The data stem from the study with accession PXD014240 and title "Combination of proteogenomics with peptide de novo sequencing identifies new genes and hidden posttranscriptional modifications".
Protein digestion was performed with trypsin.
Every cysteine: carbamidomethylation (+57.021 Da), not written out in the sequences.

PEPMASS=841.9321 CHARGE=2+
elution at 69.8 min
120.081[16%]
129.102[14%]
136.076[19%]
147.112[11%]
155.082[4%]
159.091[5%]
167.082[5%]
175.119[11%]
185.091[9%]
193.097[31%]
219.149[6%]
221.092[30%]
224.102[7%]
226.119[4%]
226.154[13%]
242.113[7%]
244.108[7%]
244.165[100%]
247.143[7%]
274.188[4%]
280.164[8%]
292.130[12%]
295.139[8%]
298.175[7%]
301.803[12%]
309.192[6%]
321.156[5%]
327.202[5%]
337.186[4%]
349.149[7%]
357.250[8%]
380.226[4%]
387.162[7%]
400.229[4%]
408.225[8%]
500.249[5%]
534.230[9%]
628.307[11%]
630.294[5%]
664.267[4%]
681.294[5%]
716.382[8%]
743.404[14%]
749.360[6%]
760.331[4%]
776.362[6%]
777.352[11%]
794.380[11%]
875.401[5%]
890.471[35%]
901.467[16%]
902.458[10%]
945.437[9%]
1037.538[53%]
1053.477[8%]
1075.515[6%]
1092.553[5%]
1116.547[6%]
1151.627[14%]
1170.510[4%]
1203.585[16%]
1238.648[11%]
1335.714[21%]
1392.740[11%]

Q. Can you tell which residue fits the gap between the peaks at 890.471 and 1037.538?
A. Peak-to-peak difference 147.067; matches phenylalanine (F), residue mass 147.068.

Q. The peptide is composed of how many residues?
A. It contains 16 residues.

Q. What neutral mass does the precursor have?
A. It is 1681.850 Da, since (m/z − 1.00728) × 2 gives that value.

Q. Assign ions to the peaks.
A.
- 244.17: y2
- 1037.54: y9
- 890.47: y8
- 193.10: a2
- 221.09: b2
- 136.08: immonium Y
- 120.08: immonium F
- 129.10: y1-H2O
- 743.40: y7
- 226.15: y2-H2O
- 292.13: b3
- 147.11: y1
- 628.31: b7-H2O
- 185.09: internal PS
- 357.25: y3
- 280.16: internal PSI-H2O
- 408.23: internal IFF
- 242.11: internal GPS
- 298.18: internal PSI
- 349.15: b4
- 224.10: internal GPS-H2O
- 387.16: internal SNNA
- 321.16: a4
- 167.08: internal PS-H2O
- 226.12: internal AGP
- 155.08: internal GP

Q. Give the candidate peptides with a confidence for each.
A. GYAGPSIFFSNNAIPK
Conf.: 99%
Not ruled out: none

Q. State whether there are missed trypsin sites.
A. No site was missed.